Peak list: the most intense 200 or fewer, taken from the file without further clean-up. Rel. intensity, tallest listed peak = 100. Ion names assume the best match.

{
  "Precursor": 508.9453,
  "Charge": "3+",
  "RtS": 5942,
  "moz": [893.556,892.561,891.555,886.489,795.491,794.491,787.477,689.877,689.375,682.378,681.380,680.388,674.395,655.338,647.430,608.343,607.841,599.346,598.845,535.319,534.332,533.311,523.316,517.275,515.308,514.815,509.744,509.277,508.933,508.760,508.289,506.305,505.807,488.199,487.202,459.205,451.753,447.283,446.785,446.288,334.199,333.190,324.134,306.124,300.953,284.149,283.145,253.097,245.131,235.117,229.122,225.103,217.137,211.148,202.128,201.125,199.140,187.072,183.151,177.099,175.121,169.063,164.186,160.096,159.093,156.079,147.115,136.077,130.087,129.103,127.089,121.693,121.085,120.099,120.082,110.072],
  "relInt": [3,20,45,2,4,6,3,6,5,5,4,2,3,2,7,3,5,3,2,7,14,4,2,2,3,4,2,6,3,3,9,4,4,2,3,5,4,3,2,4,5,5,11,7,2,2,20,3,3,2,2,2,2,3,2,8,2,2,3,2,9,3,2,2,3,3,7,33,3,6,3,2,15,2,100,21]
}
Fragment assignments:
- 175.121: y1
- 534.332: y4
- 647.430: y5
- 794.491: y6
- 891.555: y7
- 446.288: y7++
- 514.815: y8++
- 607.841: y10++
- 689.375: y11++
- 598.845: y10-H2O++
- 283.145: a2
- 187.072: AD internal
- 217.137: PF-CO internal
- 245.131: PF internal
- 253.097: DH internal
- 324.134: ADH internal
- 110.072: immonium H
- 120.082: immonium F
- 136.077: immonium Y
- 121.085: immonium F 13C
- 284.149: a2 13C
- 608.343: y10++ 13C
- 689.877: y11++ 13C
- 795.491: y6 13C
- 892.561: y7 13C
Sequence: FYADHPFIFLVR
Assignment confidence: 0.99
PTMs: none | Elemental formula: C77H105N17O16 | Calculated mass: 1523.7925 Da | Matched intensity: 66% | Bond coverage: 8 of 11 | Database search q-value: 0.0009 | Protein match: Serpin H1 (SERPINH1, P50454) | Position in protein: 382-393 | Measured neutral mass: 1523.814 Da

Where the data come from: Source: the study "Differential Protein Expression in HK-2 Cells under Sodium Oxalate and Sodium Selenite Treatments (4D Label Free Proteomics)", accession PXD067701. Species sampled: Homo sapiens. The sample: strain: HK-2; material: cells. The proteins had been digested by trypsin. The peptide ions were fragmented by HCD; the mass spectrometer was Q Exactive.